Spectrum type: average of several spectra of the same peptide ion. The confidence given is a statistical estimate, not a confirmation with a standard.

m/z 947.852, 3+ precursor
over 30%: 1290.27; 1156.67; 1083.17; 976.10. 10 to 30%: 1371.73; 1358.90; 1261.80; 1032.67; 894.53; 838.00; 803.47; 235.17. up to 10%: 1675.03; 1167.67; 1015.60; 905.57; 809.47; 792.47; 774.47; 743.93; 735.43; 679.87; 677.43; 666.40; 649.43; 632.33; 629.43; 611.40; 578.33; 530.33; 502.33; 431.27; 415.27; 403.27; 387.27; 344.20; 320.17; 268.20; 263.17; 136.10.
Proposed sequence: VYGPIFTLYLGMKPFVVLHGYEAVK, 99%
PTMs: none
Calculated mass: 2840.5339 Da
Share of listed intensity explained: 90%
Species: Rattus norvegicus
Residues the ladder does not order: P4-I5, G11-M12, F15-V16, V17-L18, G20-K25
Annotation: {"666.40": "y6", "803.47": "y7", "1015.60": "y9", "1261.80": "y11", "1358.90": "y12", "679.87": "y12^2+", "743.93": "y13^2+", "1675.03": "y15", "838.00": "y15^2+", "894.53": "y16^2+", "976.10": "y17^2+", "1032.67": "y18^2+", "1083.17": "y19^2+", "1156.67": "y20^2+", "1290.27": "y23^2+", "1371.73": "y24^2+", "263.17": "b2", "320.17": "b3", "530.33": "b5", "677.43": "b6", "1167.67": "b10", "235.17": "a2", "502.33": "a5", "136.10": "imm(Y)"}

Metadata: Sample species: Rattus norvegicus. Which fragmentation method? CID. The fragment scans are low resolution (about ±0.5 m/z).